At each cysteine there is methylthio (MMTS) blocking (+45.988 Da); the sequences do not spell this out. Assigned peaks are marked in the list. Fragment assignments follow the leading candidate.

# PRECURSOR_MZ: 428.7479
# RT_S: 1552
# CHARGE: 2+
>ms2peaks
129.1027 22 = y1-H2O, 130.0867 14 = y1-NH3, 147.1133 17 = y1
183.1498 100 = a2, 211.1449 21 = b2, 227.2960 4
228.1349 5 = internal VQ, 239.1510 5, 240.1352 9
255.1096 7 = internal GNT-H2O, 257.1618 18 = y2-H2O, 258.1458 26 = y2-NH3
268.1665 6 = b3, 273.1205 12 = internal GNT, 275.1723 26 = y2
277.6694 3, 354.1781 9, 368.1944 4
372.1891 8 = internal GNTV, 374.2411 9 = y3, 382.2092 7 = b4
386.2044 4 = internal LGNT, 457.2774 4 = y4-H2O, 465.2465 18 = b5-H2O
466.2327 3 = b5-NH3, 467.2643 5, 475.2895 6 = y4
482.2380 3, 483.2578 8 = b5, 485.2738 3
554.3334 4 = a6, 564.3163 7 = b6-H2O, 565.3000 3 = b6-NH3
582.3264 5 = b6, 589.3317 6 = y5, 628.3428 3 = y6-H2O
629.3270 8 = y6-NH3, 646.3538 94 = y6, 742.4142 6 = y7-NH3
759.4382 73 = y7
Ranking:
1. PLGNTVQK: near certain
Elemental formula: C37H65N11O12; Monoisotopic mass: 855.4814 Da; Precursor error: -0.2 ppm; Explained intensity: 92%; Cleavages seen: 7 of 7; Precursor neutral mass: 855.481 Da; Order taken from the database: none

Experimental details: The biological source of the sample is Arabidopsis thaliana. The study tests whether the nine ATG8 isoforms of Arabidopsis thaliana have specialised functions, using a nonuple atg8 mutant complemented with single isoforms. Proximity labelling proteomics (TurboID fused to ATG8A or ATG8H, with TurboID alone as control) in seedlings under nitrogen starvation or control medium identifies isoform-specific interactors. Seedlings in ½ MS or nitrogen-free ½ MS overnight, 50 µM biotin 1 h; streptavidin pull-down, on-bead trypsin digestion; nanoLC C18 120 min gradient, Orbitrap Exploris 480 DDA with FAIMS (CV −45/−60/−75 V). The sample: strain: Col-0; material: seedlings, 7-day-old; extract: streptavidin pull-down of biotinylated proteins, on-bead trypsin digest. Peptides were generated by digestion with trypsin. The spectra come from Orbitrap Exploris 480, and fragmentation was by HCD.